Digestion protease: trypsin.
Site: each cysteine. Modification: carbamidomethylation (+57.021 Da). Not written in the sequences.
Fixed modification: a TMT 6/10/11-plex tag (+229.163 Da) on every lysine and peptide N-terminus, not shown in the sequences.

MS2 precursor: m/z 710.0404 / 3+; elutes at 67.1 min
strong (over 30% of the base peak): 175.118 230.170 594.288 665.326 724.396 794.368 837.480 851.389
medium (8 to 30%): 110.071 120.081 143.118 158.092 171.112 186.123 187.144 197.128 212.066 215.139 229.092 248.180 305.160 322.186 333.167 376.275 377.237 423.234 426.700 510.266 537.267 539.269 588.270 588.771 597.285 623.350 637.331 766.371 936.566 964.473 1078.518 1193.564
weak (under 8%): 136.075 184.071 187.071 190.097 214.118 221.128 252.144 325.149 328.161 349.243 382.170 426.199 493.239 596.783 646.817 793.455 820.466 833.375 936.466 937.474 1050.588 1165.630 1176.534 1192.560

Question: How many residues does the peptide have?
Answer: Number of residues: 17.

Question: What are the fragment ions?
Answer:
- 851.389: b6+
- 837.480: y7+
- 724.396: y6+
- 794.368: b5+
- 665.326: b4+
- 594.288: b3+
- 230.170: cleaved tag
- 175.118: y1+
- 510.266: y4+
- 623.350: y5+
- 964.473: b7+
- 120.081: imm F
- 637.331: a4+
- 229.092: int(NN)
- 143.118: int(GL-CO)
- 377.237: b1+
- 537.267: b2+
- 305.160: y2-NH3+
- 766.371: a5+
- 1078.518: b8+
- 1193.564: b9+ isotope
- 158.092: y1-NH3+
- 187.144: int(IT-CO)
- 186.123: int(NV-CO)
- 197.128: int(IT-H2O)
- 423.234: y3+
- 322.186: y2+
- 215.139: int(IT)
- 171.112: int(GL)
- 1192.560: b9+
- 328.161: int(NNV)
- 833.375: b6-H2O+
- 187.071: int(EG)
- 349.243: a1+
- 493.239: y4-NH3+
- 1050.588: y9+
- 214.118: int(NV)

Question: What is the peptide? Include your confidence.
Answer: FCGAEGLNNVITLSTFR (99%)

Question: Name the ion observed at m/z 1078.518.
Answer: At m/z 1078.518: b8+, corresponding to the first 8 residues (FCGAEGLN), charge 1+.

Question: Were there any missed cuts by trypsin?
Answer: No missed sites.

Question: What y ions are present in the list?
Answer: y1, y2, y3, y4, y5, y6, y7 and y9.